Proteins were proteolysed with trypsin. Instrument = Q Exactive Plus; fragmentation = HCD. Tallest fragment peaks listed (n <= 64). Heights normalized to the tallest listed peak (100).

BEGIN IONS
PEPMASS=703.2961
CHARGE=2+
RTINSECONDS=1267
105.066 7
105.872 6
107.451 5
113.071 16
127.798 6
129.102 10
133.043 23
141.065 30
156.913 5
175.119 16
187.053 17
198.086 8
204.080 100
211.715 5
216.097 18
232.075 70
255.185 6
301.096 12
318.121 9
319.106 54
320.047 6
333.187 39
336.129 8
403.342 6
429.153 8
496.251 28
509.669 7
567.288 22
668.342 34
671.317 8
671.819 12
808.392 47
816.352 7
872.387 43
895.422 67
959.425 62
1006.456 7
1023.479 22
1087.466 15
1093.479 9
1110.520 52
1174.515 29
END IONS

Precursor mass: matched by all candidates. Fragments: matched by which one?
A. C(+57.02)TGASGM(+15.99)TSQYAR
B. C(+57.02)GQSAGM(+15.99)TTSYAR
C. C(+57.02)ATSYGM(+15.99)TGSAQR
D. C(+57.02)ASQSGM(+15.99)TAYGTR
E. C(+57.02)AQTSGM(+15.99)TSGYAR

C(+57.02)ASQSGM(+15.99)TAYGTR, option D.

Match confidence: 0.99
Fragment matches:
175.119  y_1
333.187  y_3
496.251  y_4
567.288  y_5
872.387  y_8
959.425  y_9
1174.515  y_11
232.075  b_2
319.106  b_3
808.392  y_8-CH4SO
895.422  y_9-CH4SO
1023.479  y_10-CH4SO
1110.520  y_11-CH4SO
301.096  b_3-H2O
429.153  b_4-H2O
133.043  a_1
204.080  a_2
198.086  SQ-H2O internal
216.097  SQ internal